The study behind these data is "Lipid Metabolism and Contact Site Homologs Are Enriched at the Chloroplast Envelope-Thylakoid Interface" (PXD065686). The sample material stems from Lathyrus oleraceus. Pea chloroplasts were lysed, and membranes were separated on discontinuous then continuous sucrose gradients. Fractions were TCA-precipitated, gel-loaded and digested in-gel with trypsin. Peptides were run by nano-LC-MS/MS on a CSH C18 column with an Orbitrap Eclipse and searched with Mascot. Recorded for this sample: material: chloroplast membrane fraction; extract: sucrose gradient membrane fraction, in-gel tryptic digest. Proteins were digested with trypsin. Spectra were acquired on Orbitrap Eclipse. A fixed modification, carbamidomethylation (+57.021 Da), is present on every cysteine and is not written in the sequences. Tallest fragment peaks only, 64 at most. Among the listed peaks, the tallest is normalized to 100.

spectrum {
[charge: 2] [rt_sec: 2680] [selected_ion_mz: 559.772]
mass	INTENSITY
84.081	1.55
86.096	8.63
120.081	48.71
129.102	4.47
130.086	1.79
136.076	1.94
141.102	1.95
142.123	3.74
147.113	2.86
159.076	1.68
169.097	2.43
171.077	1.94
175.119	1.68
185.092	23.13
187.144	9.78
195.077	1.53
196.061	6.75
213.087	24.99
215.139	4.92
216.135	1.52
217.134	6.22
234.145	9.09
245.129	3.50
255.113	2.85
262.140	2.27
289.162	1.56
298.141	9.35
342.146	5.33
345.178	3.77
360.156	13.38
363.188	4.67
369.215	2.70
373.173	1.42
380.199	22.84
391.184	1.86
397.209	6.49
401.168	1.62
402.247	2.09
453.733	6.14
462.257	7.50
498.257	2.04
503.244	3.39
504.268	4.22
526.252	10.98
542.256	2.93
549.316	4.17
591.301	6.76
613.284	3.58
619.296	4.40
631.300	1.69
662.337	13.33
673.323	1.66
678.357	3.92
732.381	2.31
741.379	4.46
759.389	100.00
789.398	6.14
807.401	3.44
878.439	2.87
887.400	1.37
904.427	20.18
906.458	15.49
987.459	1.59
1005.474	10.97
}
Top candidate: DPFPAEVESK, 99%
Modifications: none | Formula: C50H75N11O18 | Cleavages seen: 8 of 9 | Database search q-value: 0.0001 | Protein match: 4a-hydroxytetrahydrobiopterin dehydratase (KIW84_061359, A0A9D4W4U8) | Position in protein: 104-113 | Species: Pisum sativum | Precursor neutral mass: 1117.529 Da | Order taken from the database: D1-P2
Matched peaks: 759.389 (y7); 120.081 (imm. F); 213.087 (b2); 185.092 (a2); 380.199 (y7++); 906.458 (y8); 360.156 (b3); 662.337 (y6); 526.252 (PAEVE internal); 298.141 (PAE internal); 234.145 (y2); 462.257 (y4); 591.301 (y5); 397.209 (PAEV internal); 217.134 (PF-CO internal); 453.733 (y8++); 342.146 (b3-H2O); 363.188 (y3); 129.102 (y1-H2O); 741.379 (y7-H2O); 345.178 (y3-H2O); 613.284 (PAEVES internal); 245.129 (PF internal); 147.113 (y1); 169.097 (PA internal); 141.102 (PA-CO internal); 130.086 (y1-NH3); 84.081 (imm. K-NH3); 195.077 (b2-H2O); 216.135 (y2-H2O)